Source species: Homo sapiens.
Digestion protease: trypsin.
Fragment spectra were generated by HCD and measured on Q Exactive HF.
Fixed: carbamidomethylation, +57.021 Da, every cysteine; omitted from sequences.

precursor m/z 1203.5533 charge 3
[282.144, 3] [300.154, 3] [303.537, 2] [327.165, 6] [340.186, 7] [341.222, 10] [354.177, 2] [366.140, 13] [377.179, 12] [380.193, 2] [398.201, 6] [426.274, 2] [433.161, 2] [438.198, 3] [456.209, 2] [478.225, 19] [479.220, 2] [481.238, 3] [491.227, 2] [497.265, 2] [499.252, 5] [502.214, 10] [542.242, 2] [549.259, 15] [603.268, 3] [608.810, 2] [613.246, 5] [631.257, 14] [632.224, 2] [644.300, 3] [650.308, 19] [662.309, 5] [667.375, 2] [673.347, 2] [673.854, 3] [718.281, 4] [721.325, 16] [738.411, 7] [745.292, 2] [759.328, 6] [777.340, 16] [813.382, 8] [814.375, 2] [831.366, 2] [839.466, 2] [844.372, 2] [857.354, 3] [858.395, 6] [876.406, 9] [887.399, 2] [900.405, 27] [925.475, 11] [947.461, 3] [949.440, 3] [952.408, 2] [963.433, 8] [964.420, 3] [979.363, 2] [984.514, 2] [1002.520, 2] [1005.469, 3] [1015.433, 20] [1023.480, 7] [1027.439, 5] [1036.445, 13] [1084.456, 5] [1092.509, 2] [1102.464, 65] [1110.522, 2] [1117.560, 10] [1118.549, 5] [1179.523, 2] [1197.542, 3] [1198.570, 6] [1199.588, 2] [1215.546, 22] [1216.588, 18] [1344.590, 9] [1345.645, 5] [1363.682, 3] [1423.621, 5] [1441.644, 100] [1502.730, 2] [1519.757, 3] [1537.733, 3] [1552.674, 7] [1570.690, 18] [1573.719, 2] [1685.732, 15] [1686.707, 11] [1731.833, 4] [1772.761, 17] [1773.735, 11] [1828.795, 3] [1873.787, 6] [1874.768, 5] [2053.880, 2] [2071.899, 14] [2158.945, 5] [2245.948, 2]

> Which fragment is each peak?
377.179  y3 +SDR
478.225  y4 +T
549.259  y5 +A
650.308  y6 +T
813.382  y7 +Y
900.405  y8 +S
1015.433  y9 +D
1102.464  y10 +S
1215.546  y11 +I
1344.590  y12 +E
1441.644  y13 +P
721.325  y13++
1570.690  y14 +E
1685.732  y15 +D
1772.761  y16 +S
1873.787  y17 +T
2071.899  y19 +PT
1036.445  y19++
2158.945  y20 +S
2245.948  y21 +S
341.222  b3 +VLQ
667.375  b6 +PQT
738.411  b7 +A
839.466  b8 +T
1002.520  b9 +Y
1117.560  b10 +D
1363.682  b12 +VF
1537.733  b14 +SS
1084.456  y10-H2O
1423.621  y13-H2O
1552.674  y14-H2O
777.340  y14-NH3++
2053.880  y19-H2O
1027.439  y19-H2O++
984.514  b9-H2O
1199.588  b11-NH3
1519.757  b14-H2O
1197.542  precursor-H2O+++
282.144  internal PTT-H2O
300.154  internal PTT
327.165  internal PQT
340.186  internal PEI
354.177  internal QPQ
398.201  internal PQTA
499.252  internal PQTAT
502.214  internal PTTSD
542.242  internal PEISD
631.257  internal PTTSDE

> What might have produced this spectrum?
VLQPQTATYDVFSSPTTSDEPEISDSYTATSDR
Estimated probability: 99%

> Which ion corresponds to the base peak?
m/z 1441.644 corresponds to y13, i.e. the last 13 residues (PEISDSYTATSDR), charge 1+.

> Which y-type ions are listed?
y3, y4, y5, y6, y7, y8, y9, y10, y11, y12, y13, y14, y15, y16, y17, y19, y20 and y21.